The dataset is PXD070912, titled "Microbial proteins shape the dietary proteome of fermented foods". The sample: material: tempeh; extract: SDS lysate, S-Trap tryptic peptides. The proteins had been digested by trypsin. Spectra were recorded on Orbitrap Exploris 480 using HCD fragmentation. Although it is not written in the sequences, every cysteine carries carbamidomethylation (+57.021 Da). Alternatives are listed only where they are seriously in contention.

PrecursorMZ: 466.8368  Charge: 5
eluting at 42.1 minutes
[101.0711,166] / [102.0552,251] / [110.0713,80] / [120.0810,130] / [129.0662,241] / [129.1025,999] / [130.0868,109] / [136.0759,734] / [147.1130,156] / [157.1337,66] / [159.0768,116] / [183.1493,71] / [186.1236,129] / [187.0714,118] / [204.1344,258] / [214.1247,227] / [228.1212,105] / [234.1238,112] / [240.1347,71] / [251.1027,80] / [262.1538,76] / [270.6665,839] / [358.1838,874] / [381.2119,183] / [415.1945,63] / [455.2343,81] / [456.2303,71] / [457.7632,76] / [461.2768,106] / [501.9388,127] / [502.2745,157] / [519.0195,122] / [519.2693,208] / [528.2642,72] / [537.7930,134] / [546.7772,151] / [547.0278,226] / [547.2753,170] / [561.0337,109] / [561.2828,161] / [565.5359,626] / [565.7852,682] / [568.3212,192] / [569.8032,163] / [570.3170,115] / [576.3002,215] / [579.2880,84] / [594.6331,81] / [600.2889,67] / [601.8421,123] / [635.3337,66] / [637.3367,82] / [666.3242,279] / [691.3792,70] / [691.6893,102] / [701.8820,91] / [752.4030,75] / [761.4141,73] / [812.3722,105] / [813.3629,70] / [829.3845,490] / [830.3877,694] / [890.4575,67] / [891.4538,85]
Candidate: AGEYKDYTAEKAIEGKDSAVGK [near certain, 99%]
Modifications: none
Calculated mass: 2329.1438 Da
Backbone bonds with an ion: 15 of 21
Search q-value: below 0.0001
Neutral mass: 2329.148 Da
Stretches of unproven order: A1-G2, D6-Y7, A9-E10, G15-K16, S18-V20
Interpreted peaks:
101.0711 → a2
102.0552 → E immonium
129.0662 → b2
129.1025 → y1-H2O
130.0868 → y1-NH3
136.0759 → Y immonium
147.1130 → y1
186.1236 → y2-H2O
204.1344 → y2
381.2119 → y8^2
461.2768 → y5
501.9388 → y15^3
502.2745 → y10^2
537.7930 → y11^2
576.3002 → y6
594.6331 → y17^3
601.8421 → y12^2
637.3367 → y18^3
691.6893 → y19^3
701.8820 → y14^2
752.4030 → y15^2
761.4141 → y8
890.4575 → y9
891.4538 → y17^2
Another precursor seems to contribute: SRNPIYSNNFGK/3 at m/z 466.24, with b3 358.1838, b4 455.2343, b5 568.3212, y5 579.2880, y6 666.3242, y7 829.3845